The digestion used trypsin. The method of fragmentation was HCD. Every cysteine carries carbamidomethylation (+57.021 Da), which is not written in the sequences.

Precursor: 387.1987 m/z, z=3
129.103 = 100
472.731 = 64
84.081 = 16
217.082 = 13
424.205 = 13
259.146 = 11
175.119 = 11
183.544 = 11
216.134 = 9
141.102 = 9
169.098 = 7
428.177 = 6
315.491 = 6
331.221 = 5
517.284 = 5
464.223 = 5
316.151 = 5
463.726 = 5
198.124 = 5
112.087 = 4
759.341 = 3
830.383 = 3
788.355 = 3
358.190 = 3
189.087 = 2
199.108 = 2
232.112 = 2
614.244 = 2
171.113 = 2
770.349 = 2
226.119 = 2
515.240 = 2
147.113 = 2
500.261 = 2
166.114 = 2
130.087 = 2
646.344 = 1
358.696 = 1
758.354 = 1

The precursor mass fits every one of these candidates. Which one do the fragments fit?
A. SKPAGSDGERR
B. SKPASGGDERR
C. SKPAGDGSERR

A, that is, SKPAGSDGERR. Matching the b and y ions to the spectrum gives 8 for A, 6 for B and 6 for C.

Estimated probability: 99%
Matched peaks:
* 84.081 = imm K-NH3
* 112.087 = imm R-NH3
* 141.102 = int(PA-CO)
* 166.114 = y2++
* 169.098 = int(PA)
* 175.119 = y1+
* 198.124 = b2-H2O+
* 199.108 = b2-NH3+
* 216.134 = b2+
* 226.119 = int(PAG)
* 259.146 = y4++
* 315.491 = y9+++
* 331.221 = y2+
* 358.190 = y10+++
* 424.205 = y8++
* 428.177 = int(PAGSD)
* 463.726 = y9-H2O++
* 464.223 = y9-NH3++
* 472.731 = y9++
* 500.261 = y4-NH3+
* 517.284 = y4+
* 758.354 = y7-H2O+
* 759.341 = y7-NH3+
* 830.383 = y8-NH3+